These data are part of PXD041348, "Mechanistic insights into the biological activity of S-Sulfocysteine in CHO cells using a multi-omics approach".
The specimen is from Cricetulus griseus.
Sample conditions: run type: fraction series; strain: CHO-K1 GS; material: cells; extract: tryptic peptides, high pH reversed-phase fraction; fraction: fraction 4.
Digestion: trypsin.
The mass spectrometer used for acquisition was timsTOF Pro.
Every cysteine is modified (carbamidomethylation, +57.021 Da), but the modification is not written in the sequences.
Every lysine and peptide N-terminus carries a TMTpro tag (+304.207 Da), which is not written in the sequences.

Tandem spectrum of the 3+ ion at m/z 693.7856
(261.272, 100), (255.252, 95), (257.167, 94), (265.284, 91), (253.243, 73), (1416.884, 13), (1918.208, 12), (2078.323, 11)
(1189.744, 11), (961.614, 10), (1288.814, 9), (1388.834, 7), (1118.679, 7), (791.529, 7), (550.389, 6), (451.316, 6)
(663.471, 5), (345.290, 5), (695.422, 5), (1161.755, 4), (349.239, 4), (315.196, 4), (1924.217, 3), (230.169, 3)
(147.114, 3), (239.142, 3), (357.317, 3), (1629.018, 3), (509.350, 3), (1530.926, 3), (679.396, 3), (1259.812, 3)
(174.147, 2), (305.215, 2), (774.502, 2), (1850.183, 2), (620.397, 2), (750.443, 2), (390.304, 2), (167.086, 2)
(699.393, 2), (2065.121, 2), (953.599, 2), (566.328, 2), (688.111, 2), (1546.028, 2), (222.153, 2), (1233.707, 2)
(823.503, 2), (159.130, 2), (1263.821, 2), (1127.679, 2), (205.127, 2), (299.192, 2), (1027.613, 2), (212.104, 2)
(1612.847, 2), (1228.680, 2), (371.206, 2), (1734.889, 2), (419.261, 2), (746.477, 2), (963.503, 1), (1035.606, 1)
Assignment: IKGPNAVQLVK - 0.90
Precursor error: -2.3 ppm
Explained intensity: 11%
Neutral mass: 2078.335 Da
Order not fixed by the main ion series: I1-A6
Identified fragments: 1416.884 -> b8 | 1189.744 -> b6 | 1288.814 -> b7 | 791.529 -> y4 | 550.389 -> y2 | 451.316 -> y1 | 663.471 -> y3 | 1161.755 -> a6 | 1629.018 -> b10 | 305.215 -> intact tag | 774.502 -> y4-17 | 390.304 -> a1 | 688.111 -> p-17^3